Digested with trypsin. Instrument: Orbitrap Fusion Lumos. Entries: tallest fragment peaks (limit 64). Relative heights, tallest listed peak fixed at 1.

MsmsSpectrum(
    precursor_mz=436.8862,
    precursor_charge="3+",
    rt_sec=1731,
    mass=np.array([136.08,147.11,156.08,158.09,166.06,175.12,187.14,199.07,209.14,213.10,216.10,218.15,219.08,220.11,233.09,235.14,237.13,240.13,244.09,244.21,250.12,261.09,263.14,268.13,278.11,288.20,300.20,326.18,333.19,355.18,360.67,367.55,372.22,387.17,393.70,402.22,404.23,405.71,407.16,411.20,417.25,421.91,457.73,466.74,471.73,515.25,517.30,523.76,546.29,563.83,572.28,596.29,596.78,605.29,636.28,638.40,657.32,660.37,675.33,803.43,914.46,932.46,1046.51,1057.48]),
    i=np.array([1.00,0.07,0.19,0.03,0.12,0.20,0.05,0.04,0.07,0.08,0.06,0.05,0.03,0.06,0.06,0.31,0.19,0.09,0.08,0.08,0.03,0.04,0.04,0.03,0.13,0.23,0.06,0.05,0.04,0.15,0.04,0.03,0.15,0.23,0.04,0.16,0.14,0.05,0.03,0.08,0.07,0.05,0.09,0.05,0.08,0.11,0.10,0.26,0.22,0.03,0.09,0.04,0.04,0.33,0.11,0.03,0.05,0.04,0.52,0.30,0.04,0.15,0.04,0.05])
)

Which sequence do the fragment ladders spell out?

The neutral mass is 1307.637 Da for the 3+ precursor at m/z 436.8862.

y ladder as read from the C-terminus, with water plus a proton (19.018) as the base:
y1 175.12: +156.10 = R
y2 288.20: +113.08 = L/I
y3 417.25: +129.05 = E
y4 546.29: +129.04 = E
y5 675.33: +129.04 = E
y6 803.43: +128.10 = K
y7 932.46: +129.03 = E
y8 1046.51: +114.05 = N
Going from the last y ion to the whole peptide (MH+): 262.13 = possibly V + Y (order not shown)

Sequence with mass gaps: {262.13}NEKEEELR. Each L may be isoleucine.

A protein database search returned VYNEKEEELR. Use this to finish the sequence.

- VY: calculated 262.132, observed 262.13
The peptide's calculated mass is 1307.636 Da.

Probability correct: 99%
Peak identities:
136.08 imm. Y
158.09 y(1)-NH3
175.12 y(1)
216.10 int. NE-CO
235.14 a(2)
244.09 int. NE
250.12 int. YN-CO
263.14 b(2)
278.11 int. YN
288.20 y(2)
393.70 y(6)-NH3²⁺
402.22 y(6)²⁺
407.16 int. YNE
417.25 y(3)
457.73 y(7)-H2O²⁺
466.74 y(7)²⁺
515.25 y(8)-NH3²⁺
523.76 y(8)²⁺
546.29 y(4)
596.29 y(9)-H2O²⁺
596.78 y(9)-NH3²⁺
605.29 y(9)²⁺
657.32 y(5)-H2O
675.33 y(5)
803.43 y(6)
914.46 y(7)-H2O
932.46 y(7)
1046.51 y(8)